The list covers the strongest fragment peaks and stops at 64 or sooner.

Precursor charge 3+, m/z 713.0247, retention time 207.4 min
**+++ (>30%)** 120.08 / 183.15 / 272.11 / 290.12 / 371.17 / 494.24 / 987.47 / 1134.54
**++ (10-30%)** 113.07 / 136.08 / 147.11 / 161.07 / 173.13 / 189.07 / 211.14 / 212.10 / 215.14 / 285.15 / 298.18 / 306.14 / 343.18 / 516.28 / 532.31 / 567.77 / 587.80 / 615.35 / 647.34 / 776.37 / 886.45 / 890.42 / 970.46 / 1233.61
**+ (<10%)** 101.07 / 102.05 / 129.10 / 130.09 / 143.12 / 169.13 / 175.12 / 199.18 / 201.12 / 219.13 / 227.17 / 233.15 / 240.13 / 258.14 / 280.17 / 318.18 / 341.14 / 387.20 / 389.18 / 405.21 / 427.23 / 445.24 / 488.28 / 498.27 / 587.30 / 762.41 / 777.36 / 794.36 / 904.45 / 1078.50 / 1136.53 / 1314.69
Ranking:
1. GMTVPISFAVFPNEDGSLQK (99%)
Share of listed intensity explained: 79%; Protein's organism: Homo sapiens; Observed mass: 2136.052 Da
Fragment ions:
ion	m/z
Q immonium	101.07
E immonium	102.05
F immonium	120.08
y_1-18	129.10
y_1-17	130.09
y_1	147.11
a_2	161.07
internal TV-28	173.13
internal PI-28	183.15
b_2	189.07
internal TV	201.12
internal PI	211.14
internal PN	212.10
y_2-17	258.14
b_3-18	272.11
internal TVP-18	280.17
b_3	290.12
internal TVP	298.18
internal SFA	306.14
internal FAV	318.18
internal PNE	341.14
b_4-18	371.17
b_4	389.18
internal SFAV	405.21
y_9^2	494.24
internal PISFA	516.28
y_5	532.31
y_10^2	567.77
internal PISFAV	615.35
y_6	647.34
y_7	776.37
b_9-18	886.45
y_8	890.42
b_9	904.45
y_9	987.47
y_10	1134.54
y_11	1233.61

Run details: This sample is of Homo sapiens origin. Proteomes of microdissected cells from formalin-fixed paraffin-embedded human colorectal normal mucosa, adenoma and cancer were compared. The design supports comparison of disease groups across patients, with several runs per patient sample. Fragmentation method: HCD.